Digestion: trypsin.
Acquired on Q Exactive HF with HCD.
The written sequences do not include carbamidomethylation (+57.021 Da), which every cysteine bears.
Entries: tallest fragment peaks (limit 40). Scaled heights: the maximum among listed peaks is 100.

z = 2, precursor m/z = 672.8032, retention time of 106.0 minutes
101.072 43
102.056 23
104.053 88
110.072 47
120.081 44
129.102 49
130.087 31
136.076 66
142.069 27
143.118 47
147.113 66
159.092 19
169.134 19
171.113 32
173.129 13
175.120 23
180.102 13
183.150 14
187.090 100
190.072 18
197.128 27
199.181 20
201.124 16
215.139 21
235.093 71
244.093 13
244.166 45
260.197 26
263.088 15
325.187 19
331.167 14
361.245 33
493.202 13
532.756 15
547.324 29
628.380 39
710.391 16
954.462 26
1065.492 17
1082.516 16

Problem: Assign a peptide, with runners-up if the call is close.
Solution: MMQDEYWTLK
Assignment confidence: 0.99

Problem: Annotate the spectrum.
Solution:
101.072 immonium Q
102.056 immonium E
104.053 immonium M
129.102 y1-H2O
130.087 y1-NH3
136.076 immonium Y
147.113 y1
159.092 immonium W
197.128 int. TL-H2O
215.139 int. TL
235.093 a2
244.093 int. QD
260.197 y2
263.088 b2
361.245 y3
532.756 y8-H2O 2+
547.324 y4
710.391 y5
954.462 y7
1065.492 y8-NH3
1082.516 y8

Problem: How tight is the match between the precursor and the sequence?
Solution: The computed m/z is 672.8018; the error is therefore +2.1 ppm.

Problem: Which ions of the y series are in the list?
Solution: y1, y2, y3, y4, y5, y7 and y8.